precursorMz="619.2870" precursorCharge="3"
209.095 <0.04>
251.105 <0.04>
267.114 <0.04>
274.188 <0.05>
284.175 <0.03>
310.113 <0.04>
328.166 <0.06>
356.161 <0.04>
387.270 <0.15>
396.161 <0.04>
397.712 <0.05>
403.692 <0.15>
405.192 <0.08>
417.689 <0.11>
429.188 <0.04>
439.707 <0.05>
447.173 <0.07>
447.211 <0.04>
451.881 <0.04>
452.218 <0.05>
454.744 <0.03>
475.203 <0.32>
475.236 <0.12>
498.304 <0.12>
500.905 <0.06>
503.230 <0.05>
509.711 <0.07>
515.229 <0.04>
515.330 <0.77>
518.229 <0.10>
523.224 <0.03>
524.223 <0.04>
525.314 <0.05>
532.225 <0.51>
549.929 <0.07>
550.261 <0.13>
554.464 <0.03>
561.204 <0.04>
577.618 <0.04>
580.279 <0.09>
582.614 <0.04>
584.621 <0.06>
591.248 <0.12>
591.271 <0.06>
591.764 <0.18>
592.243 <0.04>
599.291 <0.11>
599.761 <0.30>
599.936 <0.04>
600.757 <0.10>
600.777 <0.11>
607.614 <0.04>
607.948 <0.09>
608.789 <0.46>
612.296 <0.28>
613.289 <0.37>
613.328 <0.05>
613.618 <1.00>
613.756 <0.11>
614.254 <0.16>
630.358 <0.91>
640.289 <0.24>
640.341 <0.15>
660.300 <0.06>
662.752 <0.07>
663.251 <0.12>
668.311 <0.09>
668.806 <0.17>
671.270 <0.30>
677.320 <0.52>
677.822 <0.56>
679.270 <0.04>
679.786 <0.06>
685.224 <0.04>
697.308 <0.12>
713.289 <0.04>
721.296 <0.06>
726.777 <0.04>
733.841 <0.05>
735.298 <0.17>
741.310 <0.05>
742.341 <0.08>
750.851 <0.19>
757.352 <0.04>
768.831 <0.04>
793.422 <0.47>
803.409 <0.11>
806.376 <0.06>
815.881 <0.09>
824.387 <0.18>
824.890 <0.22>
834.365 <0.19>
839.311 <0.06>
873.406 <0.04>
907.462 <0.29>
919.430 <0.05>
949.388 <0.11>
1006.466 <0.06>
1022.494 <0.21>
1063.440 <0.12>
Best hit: [Glu->pyro-Glu]-EPFFHGHDNYDQLVR
ID confidence: 75%
Close rivals: other 25%
Neutral mass: 1854.839 Da
Labelled peaks:
274.188: y2
387.270: y3
515.330: y4
630.358: y5
793.422: y6
907.462: y7
1022.494: y8
580.279: y9^2
608.789: y10^2
677.320: y11^2
750.851: y12^2
500.905: y12^3
824.387: y13^2
549.929: y13^3
209.095: b2
356.161: b3
503.230: b4
640.289: b5
697.308: b6
834.365: b7
417.689: b7^2
949.388: b8
475.203: b8^2
1063.440: b9
532.225: b9^2
613.756: b10^2
671.270: b11^2
735.298: b12^2
498.304: y4-NH3
613.328: y5-NH3
668.311: y11-H2O^2
668.806: y11-NH3^2
742.341: y12-NH3^2
815.881: y13-NH3^2
523.224: b9-H2O^2
662.752: b11-NH3^2
328.166: a3
475.236: a4
612.296: a5
806.376: a7
613.289: precursor-H2O^3
613.618: precursor-NH3^3
310.113: internal GHD
447.173: internal HGHD
550.261: y13^3 M+1
614.254: b10^2 M+1
677.822: y11^2 M+1
824.890: y13^2 M+1

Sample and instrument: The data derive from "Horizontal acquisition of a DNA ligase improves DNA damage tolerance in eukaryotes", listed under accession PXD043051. The sample material stems from Adineta vaga. Conditions of this sample: material: whole animal soluble protein extract. The digesting enzyme was trypsin. Instrument used: timsTOF Pro.